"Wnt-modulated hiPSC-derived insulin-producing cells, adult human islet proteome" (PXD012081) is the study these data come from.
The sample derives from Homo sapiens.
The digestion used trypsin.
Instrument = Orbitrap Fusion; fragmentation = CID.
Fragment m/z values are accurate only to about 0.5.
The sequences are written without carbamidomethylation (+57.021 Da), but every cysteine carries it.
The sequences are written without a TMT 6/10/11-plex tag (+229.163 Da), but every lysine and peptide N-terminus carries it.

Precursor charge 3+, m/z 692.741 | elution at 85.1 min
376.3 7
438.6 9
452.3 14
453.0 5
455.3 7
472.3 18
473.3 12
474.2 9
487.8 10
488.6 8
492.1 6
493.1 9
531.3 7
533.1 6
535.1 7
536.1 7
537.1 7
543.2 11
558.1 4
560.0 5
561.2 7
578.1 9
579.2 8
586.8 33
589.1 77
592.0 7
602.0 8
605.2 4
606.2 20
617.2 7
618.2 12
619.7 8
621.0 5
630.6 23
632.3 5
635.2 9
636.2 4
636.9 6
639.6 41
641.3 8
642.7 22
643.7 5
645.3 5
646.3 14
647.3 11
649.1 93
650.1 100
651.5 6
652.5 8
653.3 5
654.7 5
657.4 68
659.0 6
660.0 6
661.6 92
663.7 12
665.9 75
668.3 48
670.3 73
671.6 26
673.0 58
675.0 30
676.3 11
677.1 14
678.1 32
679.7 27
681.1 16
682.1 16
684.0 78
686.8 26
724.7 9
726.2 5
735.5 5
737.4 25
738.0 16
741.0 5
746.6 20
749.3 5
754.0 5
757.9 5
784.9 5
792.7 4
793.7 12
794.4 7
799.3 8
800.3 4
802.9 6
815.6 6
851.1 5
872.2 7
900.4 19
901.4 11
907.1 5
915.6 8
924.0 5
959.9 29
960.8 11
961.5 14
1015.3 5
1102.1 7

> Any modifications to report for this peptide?
No reportable modification.

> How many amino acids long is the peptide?
Peptide length = 15 residues.

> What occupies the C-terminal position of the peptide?
The residue is arginine (R).

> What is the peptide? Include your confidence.
KTSQASDTLTIPLSR [firm, 99%]

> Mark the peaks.
589.1 (b7++) | 639.6 (b8++) | 630.6 (b8-H2O++) | 746.6 (b10++) | 900.4 (y8+) | 472.3 (y4+) | 452.3 (b4++) | 901.4 (y8+ iso1) | 487.8 (b5++) | 651.5 (y12++)

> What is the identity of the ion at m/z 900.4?
Assignment for m/z 900.4: y8+, i.e. the last 8 residues (TLTIPLSR), charge 1+.